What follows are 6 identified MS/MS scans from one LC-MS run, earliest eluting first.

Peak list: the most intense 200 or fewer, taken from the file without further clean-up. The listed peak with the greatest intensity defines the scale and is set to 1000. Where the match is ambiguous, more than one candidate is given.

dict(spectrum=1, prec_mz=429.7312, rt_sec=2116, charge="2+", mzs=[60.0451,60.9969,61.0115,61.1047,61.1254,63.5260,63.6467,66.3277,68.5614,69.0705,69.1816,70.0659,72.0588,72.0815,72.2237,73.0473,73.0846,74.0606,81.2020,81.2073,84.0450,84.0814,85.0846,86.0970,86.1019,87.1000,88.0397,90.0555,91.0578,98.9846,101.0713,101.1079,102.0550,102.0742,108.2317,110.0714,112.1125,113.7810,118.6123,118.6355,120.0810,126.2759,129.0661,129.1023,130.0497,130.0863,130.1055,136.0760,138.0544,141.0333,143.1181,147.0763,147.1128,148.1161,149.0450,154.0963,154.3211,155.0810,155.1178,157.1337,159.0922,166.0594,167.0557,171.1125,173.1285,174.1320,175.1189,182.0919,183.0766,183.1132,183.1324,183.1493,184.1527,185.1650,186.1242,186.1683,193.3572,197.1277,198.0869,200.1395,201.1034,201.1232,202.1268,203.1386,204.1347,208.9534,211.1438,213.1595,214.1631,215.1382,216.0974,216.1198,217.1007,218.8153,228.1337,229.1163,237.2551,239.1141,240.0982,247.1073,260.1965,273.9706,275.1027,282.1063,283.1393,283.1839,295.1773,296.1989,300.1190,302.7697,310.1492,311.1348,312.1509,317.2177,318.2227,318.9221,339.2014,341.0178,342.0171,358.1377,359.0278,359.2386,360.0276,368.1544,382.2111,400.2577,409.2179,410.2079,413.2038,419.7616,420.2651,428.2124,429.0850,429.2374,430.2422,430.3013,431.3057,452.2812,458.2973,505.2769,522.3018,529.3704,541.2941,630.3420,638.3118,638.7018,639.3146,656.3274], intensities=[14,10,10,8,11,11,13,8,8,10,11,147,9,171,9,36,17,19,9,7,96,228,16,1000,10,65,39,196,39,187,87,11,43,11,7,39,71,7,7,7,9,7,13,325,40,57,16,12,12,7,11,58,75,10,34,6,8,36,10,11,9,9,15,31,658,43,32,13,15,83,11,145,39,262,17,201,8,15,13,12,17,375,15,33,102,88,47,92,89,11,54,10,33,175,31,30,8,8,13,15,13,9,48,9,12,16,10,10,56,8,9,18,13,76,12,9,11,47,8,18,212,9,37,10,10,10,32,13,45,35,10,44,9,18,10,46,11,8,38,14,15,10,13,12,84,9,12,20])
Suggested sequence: EVKPSDLA
Confidence: strong, 90%
Also possible: -
Calculated mass: 857.4494 Da | Mass error: -1.9 ppm
Matched peaks: 60.05 -> Imm-S | 70.07 -> Imm-P | 72.08 -> Imm-V | 73.08 -> Imm-V isotope | 84.05 -> Imm-E-H2O | 84.08 -> Imm-K-NH3 | 85.08 -> Imm-K-NH3 isotope | 86.10 -> Imm-L/I | 87.10 -> Imm-L/I isotope | 88.04 -> Imm-D | 90.06 -> y1 | 91.06 -> y1 isotope | 101.11 -> Imm-K | 102.06 -> a1 | 201.12 -> a2 | 202.13 -> a2 isotope | 203.14 -> y2 | 229.12 -> b2 | 282.11 -> internal PSD-H2O | 300.12 -> internal PSD | 339.20 -> b3-H2O | 413.20 -> internal PSDL | 428.21 -> internal KPSD | 541.29 -> b5 | 630.34 -> y6 | 638.31 -> b6-H2O | 639.31 -> b6-H2O isotope | 656.33 -> b6

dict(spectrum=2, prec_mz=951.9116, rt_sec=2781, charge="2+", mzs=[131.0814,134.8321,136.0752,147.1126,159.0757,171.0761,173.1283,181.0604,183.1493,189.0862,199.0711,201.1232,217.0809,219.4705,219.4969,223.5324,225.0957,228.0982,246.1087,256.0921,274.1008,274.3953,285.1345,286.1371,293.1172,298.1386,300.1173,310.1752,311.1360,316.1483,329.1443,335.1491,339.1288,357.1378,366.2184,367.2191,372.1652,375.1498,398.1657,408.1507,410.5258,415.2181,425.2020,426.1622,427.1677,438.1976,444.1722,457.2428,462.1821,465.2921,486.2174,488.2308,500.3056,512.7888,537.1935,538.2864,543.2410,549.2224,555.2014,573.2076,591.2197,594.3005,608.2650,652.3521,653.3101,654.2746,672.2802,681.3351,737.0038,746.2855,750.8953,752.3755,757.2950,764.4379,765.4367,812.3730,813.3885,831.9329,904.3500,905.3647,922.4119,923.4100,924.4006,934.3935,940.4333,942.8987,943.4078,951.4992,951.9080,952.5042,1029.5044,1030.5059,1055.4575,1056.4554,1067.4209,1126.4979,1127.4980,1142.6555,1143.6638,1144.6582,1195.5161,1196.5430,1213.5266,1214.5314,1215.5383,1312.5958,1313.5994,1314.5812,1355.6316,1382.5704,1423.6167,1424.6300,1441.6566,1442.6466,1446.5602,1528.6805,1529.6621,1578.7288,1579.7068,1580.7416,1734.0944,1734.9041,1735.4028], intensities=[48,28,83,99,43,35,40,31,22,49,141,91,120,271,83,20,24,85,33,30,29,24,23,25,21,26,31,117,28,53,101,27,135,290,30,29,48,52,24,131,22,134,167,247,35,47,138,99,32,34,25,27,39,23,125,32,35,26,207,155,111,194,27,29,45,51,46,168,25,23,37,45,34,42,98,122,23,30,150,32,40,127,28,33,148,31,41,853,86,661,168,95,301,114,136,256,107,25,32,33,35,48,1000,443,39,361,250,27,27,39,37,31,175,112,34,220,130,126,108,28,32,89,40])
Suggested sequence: ESGTSEVSADQMSHFYK
Confidence: very strong, 99%
Also possible: -
Calculated mass: 1901.8102 Da | Mass error: -0.8 ppm
Matched peaks: 131.08 -> internal GT-CO | 136.08 -> Imm-Y | 147.11 -> y1 | 159.08 -> internal GT | 189.09 -> a2 | 199.07 -> b2-H2O | 217.08 -> b2 | 225.10 -> internal SH | 246.11 -> a3 | 256.09 -> b3-H2O | 274.10 -> b3 | 285.13 -> internal HF | 298.14 -> internal SEV-H2O | 310.18 -> y2 | 311.14 -> internal FY | 316.15 -> internal SEV | 357.14 -> b4-H2O | 372.17 -> internal SHF | 375.15 -> b4 | 444.17 -> b5-H2O | 457.24 -> y3 | 462.18 -> b5 | 573.21 -> b6-H2O | 591.22 -> b6 | 594.30 -> y4 | 672.28 -> b7-H2O | 681.34 -> y5 | 812.37 -> y6 | 922.41 -> y7-H2O | 923.41 -> y7-NH3 | 940.43 -> y7 | 942.90 -> precursor-H2O^2 | 943.41 -> precursor-H2O^2 isotope | 951.91 -> precursor^2 | 1055.46 -> y8 | 1056.46 -> y8 isotope | 1126.50 -> y9 | 1127.50 -> y9 isotope | 1195.52 -> y10-H2O | 1213.53 -> y10 | 1214.53 -> y10 isotope | 1215.54 -> y10 2nd isotope | 1312.60 -> y11 | 1313.60 -> y11 isotope | 1423.62 -> y12-H2O | 1424.63 -> y12-H2O isotope | 1528.68 -> y13

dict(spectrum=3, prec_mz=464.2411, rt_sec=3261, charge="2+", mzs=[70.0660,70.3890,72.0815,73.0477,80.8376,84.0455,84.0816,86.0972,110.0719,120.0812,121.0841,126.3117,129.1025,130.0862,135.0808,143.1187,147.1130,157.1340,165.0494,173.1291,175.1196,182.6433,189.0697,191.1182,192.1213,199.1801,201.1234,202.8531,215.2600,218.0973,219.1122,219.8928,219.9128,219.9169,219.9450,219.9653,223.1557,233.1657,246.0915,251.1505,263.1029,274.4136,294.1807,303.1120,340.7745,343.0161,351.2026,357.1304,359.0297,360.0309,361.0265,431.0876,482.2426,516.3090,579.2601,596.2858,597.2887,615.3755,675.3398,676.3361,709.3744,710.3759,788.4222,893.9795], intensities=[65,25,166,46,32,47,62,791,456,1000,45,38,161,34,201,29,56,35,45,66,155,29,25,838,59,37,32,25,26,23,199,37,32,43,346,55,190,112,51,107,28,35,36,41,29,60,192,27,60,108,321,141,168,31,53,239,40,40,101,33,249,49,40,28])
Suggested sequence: AFINMGFK
Confidence: very strong, 99%
Also possible: -
Calculated mass: 926.4684 Da | Mass error: -0.8 ppm
Matched peaks: 84.08 -> Imm-K-NH3 | 86.10 -> Imm-L/I | 120.08 -> Imm-F | 121.08 -> Imm-F isotope | 129.10 -> y1-H2O | 130.09 -> y1-NH3 | 147.11 -> y1 | 189.07 -> internal MG | 191.12 -> a2 | 192.12 -> a2 isotope | 218.10 -> internal NM-CO | 219.11 -> b2 | 246.09 -> internal NM | 294.18 -> y2 | 303.11 -> internal NMG | 351.20 -> y3 | 482.24 -> y4 | 579.26 -> y5-NH3 | 596.29 -> y5 | 597.29 -> y5 isotope | 709.37 -> y6 | 710.38 -> y6 isotope

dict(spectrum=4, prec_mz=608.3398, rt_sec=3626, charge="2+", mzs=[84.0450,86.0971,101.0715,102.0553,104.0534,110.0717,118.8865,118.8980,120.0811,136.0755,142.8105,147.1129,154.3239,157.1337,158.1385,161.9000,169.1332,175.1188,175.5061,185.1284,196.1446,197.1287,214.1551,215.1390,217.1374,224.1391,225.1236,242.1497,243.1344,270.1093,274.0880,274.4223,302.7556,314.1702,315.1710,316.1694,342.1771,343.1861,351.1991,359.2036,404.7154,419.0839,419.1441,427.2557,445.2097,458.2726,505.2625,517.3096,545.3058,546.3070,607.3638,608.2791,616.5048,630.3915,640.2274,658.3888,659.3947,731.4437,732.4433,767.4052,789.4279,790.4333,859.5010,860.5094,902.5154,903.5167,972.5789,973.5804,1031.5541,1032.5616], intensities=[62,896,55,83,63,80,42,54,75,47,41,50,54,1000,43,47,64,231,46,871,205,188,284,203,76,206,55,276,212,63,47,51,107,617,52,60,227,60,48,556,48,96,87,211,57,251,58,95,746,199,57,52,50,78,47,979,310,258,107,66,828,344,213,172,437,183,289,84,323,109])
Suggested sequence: ALELMLSVPSR
Confidence: very strong, 99%
Also possible: -
Calculated mass: 1214.6693 Da | Mass error: -3.5 ppm
Matched peaks: 84.05 -> Imm-E-H2O | 86.10 -> Imm-L/I | 102.06 -> Imm-E | 104.05 -> Imm-M | 157.13 -> a2 | 158.14 -> a2 isotope | 169.13 -> internal VP-CO | 175.12 -> y1 | 185.13 -> b2 | 197.13 -> internal VP | 215.14 -> internal LE-CO | 225.12 -> internal LE-H2O | 243.13 -> internal LE | 314.17 -> b3 | 315.17 -> b3 isotope | 342.18 -> y3-NH3 | 359.20 -> y3 | 427.26 -> b4 | 458.27 -> y4 | 545.31 -> y5 | 546.31 -> y5 isotope | 658.39 -> y6 | 659.39 -> y6 isotope | 789.43 -> y7 | 790.43 -> y7 isotope | 902.52 -> y8 | 903.52 -> y8 isotope | 1031.55 -> y9 | 1032.56 -> y9 isotope
Likely co-fragmented peptide: QLIQTLAASIR/2 at m/z 607.37, with 242.15 -> b2 | 517.31 -> y5 | 630.39 -> y6 | 731.44 -> y7 | 859.50 -> y8 | 972.58 -> y9

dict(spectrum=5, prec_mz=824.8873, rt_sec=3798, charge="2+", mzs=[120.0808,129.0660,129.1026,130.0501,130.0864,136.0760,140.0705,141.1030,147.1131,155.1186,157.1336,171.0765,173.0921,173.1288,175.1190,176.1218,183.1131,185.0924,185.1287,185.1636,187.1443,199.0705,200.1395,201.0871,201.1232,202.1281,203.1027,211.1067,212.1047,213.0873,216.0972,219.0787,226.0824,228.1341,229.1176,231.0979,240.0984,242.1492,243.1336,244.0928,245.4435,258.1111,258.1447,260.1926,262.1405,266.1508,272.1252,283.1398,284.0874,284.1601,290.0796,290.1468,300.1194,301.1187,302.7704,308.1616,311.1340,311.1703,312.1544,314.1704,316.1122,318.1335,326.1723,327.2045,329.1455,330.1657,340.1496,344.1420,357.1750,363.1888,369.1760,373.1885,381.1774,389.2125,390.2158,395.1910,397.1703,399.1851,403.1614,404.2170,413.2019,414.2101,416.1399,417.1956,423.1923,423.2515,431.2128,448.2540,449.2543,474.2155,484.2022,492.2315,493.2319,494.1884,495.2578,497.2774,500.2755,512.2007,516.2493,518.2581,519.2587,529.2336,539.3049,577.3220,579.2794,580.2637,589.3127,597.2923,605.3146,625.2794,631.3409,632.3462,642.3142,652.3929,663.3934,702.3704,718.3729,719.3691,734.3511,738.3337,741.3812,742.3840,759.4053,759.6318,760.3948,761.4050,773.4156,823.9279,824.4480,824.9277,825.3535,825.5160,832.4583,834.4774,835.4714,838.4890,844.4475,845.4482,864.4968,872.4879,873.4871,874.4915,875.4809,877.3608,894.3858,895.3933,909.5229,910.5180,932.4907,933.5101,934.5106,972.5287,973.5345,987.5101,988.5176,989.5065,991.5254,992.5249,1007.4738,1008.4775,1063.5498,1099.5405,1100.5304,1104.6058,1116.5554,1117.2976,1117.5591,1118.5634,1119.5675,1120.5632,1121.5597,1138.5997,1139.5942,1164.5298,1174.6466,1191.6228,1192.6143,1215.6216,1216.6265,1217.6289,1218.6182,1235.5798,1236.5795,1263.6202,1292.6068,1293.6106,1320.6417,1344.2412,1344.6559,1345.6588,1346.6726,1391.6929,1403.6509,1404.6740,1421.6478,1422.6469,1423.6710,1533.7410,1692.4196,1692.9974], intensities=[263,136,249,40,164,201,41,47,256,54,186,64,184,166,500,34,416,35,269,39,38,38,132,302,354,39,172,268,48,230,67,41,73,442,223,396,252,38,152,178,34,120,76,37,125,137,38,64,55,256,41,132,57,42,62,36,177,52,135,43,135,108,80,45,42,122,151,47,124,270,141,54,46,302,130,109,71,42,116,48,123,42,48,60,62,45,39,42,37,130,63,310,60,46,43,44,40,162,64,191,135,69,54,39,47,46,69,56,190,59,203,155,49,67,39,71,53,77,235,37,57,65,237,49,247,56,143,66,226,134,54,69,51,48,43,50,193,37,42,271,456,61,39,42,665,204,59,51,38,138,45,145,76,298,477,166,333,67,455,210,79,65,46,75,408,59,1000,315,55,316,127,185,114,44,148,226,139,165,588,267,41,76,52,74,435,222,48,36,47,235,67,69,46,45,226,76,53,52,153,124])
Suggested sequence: LNEGDLLC[+57.0215]EIETDK
Confidence: very strong, 99%
Also possible: -
Calculated mass: 1647.7662 Da | Mass error: -3.7 ppm
Matched peaks: 129.10 -> y1-H2O | 130.09 -> y1-NH3 | 147.11 -> y1 | 200.14 -> a2 | 211.11 -> b2-NH3 | 228.13 -> b2 | 262.14 -> y2 | 340.15 -> b3-NH3 | 357.18 -> b3 | 363.19 -> y3 | 397.17 -> b4-NH3 | 416.14 -> internal NEGD | 474.22 -> y4-H2O | 492.23 -> y4 | 493.23 -> y4 isotope | 512.20 -> b5-NH3 | 516.25 -> internal LLC[+57.0215]E | 605.31 -> y5 | 625.28 -> b6-NH3 | 642.31 -> b6 | 734.35 -> y6 | 877.36 -> y7-NH3 | 894.39 -> y7 | 895.39 -> y7 isotope | 1007.47 -> y8 | 1008.48 -> y8 isotope | 1120.56 -> y9 | 1121.56 -> y9 isotope | 1235.58 -> y10 | 1236.58 -> y10 isotope | 1292.61 -> y11 | 1293.61 -> y11 isotope | 1403.65 -> y12-H2O | 1421.65 -> y12 | 1422.65 -> y12 isotope
Likely co-fragmented peptide: LSTEVEDLQLEVDR/2 at m/z 823.42, with 175.12 -> y1 | 201.12 -> b2 | 290.15 -> y2 | 389.21 -> y3 | 431.21 -> b4 | 518.26 -> y4 | 631.34 -> y5 | 759.41 -> y6 | 872.49 -> y7 | 987.51 -> y8 | 1116.56 -> y9 | 1215.62 -> y10

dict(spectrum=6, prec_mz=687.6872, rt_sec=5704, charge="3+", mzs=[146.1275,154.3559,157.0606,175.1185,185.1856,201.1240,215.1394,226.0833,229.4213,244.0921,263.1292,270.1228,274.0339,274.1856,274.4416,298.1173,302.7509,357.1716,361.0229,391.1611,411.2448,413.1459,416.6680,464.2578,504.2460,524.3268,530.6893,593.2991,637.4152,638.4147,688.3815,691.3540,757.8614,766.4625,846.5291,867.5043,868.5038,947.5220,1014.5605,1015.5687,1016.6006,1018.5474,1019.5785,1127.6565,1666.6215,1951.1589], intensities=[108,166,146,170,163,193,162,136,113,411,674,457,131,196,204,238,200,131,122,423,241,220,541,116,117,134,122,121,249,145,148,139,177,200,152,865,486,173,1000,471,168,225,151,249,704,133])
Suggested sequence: EWDLFNELFTELIHVR
Confidence: very strong, 99%
Also possible: -
Calculated mass: 2060.0367 Da | Mass error: +1.5 ppm
Matched peaks: 175.12 -> y1 | 274.19 -> y2 | 298.12 -> b2-H2O | 391.16 -> internal FNE | 411.24 -> y3 | 413.15 -> b3-H2O | 504.25 -> internal LFNE | 524.33 -> y4 | 637.42 -> y5 | 638.41 -> y5 isotope | 766.46 -> y6 | 867.50 -> y7 | 868.50 -> y7 isotope | 1014.56 -> y8 | 1015.57 -> y8 isotope | 1127.66 -> y9

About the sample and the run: Material from Drosophila melanogaster was analysed. The study examines how the CELF family RNA-binding protein Bruno 1 (Bru1) controls myofibril assembly, growth and maturation and a developmental splicing transition in Drosophila indirect flight muscle. Whole-proteome label-free mass spectrometry compared control (w1118) and bru1 mutant (bru1M2) flight muscle at 72 h after puparium formation and in 1-day adults, with 4 biological replicates per genotype, alongside mRNA-Seq. Sample conditions: material: flight muscle. Digestion: trypsin. The mass spectrometer used was Q Exactive HF, with HCD as the fragmentation method.